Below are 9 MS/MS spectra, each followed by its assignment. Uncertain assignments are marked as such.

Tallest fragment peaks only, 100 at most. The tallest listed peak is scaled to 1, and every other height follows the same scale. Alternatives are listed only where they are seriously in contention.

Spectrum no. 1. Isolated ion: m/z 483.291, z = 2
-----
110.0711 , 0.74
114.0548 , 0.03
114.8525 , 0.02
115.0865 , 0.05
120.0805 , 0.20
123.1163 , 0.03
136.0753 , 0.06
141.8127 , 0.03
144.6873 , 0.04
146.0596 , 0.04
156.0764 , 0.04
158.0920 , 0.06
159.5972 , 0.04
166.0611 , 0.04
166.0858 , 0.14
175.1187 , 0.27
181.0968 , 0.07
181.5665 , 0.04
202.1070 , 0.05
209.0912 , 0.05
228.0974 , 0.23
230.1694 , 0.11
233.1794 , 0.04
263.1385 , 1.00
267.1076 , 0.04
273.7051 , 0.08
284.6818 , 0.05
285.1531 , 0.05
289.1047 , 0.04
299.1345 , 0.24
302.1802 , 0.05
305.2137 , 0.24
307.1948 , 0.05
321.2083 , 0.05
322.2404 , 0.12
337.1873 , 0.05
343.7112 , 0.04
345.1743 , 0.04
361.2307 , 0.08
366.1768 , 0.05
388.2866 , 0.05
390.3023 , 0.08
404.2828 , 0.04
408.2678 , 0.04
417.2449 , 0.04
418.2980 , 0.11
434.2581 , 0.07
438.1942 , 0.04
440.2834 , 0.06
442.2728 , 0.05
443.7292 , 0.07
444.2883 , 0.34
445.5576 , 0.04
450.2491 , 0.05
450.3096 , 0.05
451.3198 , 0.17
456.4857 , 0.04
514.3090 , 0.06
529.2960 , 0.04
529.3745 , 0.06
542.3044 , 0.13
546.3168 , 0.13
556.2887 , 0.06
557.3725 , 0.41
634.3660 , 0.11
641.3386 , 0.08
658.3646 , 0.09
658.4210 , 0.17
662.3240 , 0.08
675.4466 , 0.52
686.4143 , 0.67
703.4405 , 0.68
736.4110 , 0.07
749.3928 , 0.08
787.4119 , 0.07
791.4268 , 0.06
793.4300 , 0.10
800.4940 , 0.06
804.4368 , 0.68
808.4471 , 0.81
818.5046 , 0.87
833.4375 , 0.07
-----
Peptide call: no reliable match
Observed mass: 964.567 Da

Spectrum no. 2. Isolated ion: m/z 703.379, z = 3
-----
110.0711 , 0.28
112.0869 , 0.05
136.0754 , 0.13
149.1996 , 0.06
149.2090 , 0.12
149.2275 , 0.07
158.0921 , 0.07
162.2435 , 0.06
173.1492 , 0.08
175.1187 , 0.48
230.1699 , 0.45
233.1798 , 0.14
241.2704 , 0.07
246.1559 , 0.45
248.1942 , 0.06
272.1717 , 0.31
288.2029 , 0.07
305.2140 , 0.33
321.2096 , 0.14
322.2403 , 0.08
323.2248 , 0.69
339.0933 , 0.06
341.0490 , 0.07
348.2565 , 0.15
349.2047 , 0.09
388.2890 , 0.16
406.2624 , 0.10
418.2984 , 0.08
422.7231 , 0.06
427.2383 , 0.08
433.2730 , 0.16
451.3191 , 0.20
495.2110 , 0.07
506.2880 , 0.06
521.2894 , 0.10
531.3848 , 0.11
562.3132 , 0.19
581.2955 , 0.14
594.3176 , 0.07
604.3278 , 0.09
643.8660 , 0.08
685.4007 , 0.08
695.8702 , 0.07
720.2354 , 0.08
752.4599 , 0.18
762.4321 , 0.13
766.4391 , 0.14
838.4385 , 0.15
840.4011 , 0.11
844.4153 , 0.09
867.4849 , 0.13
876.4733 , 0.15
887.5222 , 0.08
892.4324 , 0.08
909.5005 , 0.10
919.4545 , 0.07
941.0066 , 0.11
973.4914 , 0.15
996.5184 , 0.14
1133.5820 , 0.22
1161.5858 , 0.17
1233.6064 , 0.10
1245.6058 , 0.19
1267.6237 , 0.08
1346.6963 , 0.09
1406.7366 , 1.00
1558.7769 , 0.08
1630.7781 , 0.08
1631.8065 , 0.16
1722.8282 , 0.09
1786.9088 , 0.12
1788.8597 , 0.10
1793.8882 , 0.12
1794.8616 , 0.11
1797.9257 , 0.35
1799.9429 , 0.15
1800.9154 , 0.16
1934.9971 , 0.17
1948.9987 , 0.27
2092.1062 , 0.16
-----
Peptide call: no peptide assigned
Observed mass: 2107.115 Da

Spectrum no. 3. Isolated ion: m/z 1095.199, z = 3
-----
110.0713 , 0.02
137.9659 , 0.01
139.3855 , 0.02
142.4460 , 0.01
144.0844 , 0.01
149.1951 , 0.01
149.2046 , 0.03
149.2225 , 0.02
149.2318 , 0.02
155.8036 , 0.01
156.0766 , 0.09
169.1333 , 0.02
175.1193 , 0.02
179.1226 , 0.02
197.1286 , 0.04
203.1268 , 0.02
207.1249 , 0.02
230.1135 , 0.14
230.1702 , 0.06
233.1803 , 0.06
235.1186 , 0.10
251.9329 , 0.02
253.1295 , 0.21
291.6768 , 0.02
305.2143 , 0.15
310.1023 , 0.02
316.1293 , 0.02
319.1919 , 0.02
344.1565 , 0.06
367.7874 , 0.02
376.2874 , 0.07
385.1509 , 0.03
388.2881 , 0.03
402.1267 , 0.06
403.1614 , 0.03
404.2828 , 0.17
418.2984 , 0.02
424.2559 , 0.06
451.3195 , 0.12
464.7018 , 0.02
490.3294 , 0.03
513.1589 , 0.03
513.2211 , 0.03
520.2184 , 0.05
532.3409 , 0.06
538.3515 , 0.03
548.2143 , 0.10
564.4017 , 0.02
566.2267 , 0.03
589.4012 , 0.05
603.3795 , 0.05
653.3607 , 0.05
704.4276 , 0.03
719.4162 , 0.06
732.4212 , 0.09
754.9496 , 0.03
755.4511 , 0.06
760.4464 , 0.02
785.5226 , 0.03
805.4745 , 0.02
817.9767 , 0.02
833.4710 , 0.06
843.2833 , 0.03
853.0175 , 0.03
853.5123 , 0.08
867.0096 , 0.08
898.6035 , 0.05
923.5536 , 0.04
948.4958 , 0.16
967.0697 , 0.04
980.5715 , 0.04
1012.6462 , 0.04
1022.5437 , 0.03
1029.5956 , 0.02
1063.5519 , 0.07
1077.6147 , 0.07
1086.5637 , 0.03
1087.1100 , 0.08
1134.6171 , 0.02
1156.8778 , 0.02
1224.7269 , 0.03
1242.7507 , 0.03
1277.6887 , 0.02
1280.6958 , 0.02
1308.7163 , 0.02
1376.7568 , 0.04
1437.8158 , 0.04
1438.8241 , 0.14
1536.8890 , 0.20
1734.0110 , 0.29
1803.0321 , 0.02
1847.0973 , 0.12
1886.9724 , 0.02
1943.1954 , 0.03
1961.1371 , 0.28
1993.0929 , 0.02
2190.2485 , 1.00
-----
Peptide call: none found
Observed mass: 3282.575 Da

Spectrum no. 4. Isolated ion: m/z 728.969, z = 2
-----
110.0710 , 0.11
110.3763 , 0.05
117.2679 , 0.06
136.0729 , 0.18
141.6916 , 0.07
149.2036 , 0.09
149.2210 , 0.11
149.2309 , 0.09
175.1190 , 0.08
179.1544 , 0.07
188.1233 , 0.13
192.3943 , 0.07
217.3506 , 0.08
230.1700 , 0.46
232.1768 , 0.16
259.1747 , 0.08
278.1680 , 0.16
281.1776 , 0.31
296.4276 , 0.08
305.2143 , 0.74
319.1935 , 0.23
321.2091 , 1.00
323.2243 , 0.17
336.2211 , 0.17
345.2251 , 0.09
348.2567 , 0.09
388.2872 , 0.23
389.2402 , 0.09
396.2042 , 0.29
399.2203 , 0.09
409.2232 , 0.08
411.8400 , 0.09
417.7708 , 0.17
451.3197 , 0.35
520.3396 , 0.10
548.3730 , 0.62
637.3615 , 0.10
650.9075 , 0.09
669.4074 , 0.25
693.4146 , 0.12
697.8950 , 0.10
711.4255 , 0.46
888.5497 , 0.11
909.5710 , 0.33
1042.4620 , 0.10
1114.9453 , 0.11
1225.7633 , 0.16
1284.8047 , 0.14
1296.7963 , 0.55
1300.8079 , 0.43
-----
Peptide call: not identified
Observed mass: 1455.923 Da

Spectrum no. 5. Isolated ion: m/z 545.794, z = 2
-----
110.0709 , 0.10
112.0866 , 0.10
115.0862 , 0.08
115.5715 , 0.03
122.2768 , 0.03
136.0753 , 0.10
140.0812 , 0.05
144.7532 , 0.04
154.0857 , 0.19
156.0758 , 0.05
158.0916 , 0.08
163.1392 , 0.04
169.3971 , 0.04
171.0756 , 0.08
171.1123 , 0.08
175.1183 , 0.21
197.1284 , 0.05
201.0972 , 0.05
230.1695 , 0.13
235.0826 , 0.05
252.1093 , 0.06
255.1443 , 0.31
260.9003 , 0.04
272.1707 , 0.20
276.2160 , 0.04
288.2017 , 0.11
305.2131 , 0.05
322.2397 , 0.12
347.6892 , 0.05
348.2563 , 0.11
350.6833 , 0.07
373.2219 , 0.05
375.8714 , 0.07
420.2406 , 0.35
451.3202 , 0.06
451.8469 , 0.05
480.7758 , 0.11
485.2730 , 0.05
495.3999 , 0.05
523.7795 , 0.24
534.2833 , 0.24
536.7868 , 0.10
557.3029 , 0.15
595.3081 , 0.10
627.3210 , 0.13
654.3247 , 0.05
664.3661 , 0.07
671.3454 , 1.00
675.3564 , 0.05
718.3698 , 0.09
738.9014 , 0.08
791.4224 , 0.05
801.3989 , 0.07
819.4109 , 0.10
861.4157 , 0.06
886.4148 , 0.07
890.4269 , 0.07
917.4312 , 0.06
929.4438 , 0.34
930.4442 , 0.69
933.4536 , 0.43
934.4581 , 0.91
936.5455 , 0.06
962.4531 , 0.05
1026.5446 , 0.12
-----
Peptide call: (tmtpro)-DNPSTPR
Posterior probability: 70%
Alternative assignments: none of these - 30%
Observed mass: 1089.573 Da
Peak annotations: 112.09 Imm-R-NH3, 158.09 y1-NH3, 175.12 y1, 255.14 y2-NH3, 272.17 y2, 305.21 tag ion, 373.22 y3, 420.24 b1, 534.28 b2, 536.79 precursor-H2O++, 557.30 y5, 654.32 y6-NH3, 671.35 y6, 718.37 b4, 791.42 a5, 801.40 b5-H2O, 819.41 b5

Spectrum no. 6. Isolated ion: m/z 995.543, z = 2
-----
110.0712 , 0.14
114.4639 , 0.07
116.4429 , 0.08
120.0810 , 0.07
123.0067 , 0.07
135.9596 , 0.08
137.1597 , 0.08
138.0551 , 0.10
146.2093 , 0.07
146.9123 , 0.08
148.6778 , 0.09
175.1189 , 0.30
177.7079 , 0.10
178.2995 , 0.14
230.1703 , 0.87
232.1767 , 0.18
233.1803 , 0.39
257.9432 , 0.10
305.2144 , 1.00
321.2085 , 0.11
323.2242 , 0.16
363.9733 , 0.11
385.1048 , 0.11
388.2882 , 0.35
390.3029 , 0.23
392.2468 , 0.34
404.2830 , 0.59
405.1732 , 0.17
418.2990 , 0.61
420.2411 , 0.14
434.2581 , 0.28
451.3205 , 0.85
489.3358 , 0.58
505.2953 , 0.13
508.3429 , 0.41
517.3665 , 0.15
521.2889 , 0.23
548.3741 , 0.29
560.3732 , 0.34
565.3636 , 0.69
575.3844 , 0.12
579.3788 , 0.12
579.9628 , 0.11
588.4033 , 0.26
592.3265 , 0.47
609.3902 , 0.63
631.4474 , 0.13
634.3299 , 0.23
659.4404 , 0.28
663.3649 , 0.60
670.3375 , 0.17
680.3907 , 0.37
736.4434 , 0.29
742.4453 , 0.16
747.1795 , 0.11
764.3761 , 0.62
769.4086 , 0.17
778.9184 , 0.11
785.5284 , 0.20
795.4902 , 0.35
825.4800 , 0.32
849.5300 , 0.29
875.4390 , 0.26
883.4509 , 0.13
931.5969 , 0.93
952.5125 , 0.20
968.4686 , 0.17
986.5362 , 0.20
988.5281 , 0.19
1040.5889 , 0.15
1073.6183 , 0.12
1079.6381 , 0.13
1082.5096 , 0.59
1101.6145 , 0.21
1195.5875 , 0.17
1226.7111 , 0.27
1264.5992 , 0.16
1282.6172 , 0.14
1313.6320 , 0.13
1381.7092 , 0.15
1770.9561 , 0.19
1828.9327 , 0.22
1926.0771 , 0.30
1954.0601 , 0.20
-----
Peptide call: (tmtpro)-EASAPDLIM(ox)YQK(tmtpro)
Posterior probability: 95%
PTMs: a TMTpro tag on the N-terminus, oxidation on M9 and a TMTpro tag on K12; Share of listed intensity explained: 23%; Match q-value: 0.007; Protein match: Outer dynein arm-docking complex subunit 1 (Odad1, Q3UX62); Position in protein: 98-109; Observed mass: 1989.071 Da
Peak annotations: 305.21 tag ion, 434.26 b1, 451.32 y1, 505.30 b2, 579.38 y2, 592.33 b3, 663.36 b4, 742.45 y3, 778.92 y11++, 825.48 y4-CH4SO, 875.44 b6, 986.54 precursor-H2O++, 988.53 b7, 1073.62 a8, 1101.61 b8

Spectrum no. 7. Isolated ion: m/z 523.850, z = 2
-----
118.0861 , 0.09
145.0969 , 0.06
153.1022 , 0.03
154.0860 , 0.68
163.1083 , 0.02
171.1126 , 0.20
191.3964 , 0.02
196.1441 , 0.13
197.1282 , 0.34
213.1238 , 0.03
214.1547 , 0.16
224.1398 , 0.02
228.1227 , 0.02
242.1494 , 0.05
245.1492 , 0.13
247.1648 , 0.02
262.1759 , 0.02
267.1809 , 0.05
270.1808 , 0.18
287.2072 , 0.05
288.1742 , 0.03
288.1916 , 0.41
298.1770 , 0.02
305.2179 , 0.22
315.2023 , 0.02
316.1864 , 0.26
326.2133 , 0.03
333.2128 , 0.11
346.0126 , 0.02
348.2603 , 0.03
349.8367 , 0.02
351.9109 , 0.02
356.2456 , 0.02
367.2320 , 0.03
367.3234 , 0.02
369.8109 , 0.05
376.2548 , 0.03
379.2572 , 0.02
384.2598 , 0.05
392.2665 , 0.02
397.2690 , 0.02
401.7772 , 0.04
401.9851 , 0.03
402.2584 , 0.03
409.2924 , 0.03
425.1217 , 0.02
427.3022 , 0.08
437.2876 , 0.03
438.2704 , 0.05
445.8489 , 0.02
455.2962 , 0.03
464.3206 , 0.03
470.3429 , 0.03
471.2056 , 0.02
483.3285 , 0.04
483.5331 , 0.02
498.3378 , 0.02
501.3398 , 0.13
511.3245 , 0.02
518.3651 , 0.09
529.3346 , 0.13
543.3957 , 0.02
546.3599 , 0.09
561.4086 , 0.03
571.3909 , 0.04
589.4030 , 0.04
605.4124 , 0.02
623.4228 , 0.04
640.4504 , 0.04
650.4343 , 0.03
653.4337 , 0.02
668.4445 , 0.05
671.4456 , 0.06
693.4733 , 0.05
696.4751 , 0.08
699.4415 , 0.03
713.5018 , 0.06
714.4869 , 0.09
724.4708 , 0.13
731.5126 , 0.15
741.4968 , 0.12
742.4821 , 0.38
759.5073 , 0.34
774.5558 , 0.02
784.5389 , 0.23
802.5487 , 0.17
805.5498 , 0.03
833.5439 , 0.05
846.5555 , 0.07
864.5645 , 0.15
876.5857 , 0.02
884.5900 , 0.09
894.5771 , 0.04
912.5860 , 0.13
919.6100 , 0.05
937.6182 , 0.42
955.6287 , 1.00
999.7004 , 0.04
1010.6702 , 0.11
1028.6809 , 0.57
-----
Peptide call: not identified
Observed mass: 1045.685 Da

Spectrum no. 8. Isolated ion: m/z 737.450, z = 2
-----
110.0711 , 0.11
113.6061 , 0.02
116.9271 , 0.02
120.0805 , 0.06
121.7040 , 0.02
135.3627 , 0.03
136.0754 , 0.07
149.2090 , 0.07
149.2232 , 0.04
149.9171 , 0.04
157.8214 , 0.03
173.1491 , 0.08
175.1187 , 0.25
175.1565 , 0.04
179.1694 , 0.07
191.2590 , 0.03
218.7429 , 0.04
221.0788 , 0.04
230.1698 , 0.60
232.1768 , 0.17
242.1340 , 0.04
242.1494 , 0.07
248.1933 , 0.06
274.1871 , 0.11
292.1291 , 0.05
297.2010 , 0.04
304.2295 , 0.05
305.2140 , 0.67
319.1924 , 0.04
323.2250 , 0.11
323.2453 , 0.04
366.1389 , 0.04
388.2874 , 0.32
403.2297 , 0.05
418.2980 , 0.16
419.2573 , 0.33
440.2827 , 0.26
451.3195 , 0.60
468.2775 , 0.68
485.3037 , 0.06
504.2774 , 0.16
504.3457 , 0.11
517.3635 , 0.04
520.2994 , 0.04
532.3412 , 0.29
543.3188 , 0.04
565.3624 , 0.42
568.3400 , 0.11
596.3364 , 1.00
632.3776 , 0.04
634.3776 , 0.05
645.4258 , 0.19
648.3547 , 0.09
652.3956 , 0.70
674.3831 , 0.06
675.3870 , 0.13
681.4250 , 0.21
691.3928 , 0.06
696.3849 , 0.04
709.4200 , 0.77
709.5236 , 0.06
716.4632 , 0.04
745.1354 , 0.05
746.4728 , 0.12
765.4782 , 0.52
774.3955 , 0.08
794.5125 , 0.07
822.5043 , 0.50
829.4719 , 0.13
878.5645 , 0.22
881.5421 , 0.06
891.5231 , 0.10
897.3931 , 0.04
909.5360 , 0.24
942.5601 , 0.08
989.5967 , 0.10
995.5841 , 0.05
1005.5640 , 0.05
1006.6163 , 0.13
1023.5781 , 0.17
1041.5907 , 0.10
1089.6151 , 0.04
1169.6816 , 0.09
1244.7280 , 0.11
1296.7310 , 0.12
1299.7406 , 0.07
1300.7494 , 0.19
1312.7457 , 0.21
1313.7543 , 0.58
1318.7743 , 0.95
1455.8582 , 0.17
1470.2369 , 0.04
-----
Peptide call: (tmtpro)-NILTYNK(tmtpro)
Posterior probability: 65%
Alternative assignments: none of these - 35%
Observed mass: 1472.885 Da
Peak annotations: 136.08 Imm-Y, 305.21 tag ion, 419.26 b1, 451.32 y1, 504.35 a2, 532.34 b2, 565.36 y2, 645.43 b3, 746.47 b4, 829.47 y4, 881.54 a5, 891.52 b5-H2O, 909.54 b5, 942.56 y5, 995.58 a6, 1005.56 b6-H2O, 1023.58 b6

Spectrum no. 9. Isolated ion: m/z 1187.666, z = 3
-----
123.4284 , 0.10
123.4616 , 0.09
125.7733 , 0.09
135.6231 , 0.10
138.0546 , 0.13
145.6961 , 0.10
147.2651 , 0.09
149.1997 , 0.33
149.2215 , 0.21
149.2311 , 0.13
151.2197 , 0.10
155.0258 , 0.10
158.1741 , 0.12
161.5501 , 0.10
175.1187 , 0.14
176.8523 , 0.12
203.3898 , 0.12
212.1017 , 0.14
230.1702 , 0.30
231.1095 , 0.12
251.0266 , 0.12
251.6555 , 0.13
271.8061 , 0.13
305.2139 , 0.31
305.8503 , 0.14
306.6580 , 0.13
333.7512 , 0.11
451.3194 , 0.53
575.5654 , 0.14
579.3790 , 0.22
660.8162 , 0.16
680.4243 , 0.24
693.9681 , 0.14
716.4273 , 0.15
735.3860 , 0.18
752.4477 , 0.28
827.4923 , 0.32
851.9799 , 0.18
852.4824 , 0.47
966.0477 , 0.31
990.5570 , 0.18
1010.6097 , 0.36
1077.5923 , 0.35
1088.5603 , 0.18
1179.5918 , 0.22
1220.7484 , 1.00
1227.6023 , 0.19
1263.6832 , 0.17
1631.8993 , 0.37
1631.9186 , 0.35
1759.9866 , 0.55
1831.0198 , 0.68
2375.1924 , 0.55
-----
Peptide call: (tmtpro)-GSK(tmtpro)EPLPNAEAGAVPSLASVSYFTQK(tmtpro)
Posterior probability: 99%
PTMs: a TMTpro tag on the N-terminus, a TMTpro tag on K3 and a TMTpro tag on K26; Share of listed intensity explained: 50%; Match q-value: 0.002; Protein match: WD repeat- and FYVE domain-containing protein 4 (Wdfy4, E9Q2M9); Position in protein: 1935-1960; Observed mass: 3559.976 Da
Peak annotations: 212.10 int PN, 305.21 tag ion, 451.32 y1, 579.38 y2, 680.42 y3, 716.43 b8++, 827.49 y4, 851.98 b11++, 990.56 y5, 1010.61 b4, 1077.59 y6, 1220.75 b6, 1263.68 y8, 1631.90 y12, 1631.92 b10, 1759.99 b12, 1831.02 b13

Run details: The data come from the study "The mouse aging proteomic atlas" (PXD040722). The sample derives from Mus musculus. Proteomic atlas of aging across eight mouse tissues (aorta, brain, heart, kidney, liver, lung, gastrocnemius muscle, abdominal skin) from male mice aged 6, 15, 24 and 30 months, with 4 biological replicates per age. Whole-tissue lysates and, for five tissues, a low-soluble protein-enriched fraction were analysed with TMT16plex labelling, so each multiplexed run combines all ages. The digesting enzyme was trypsin. The spectra were recorded on Orbitrap Fusion Lumos.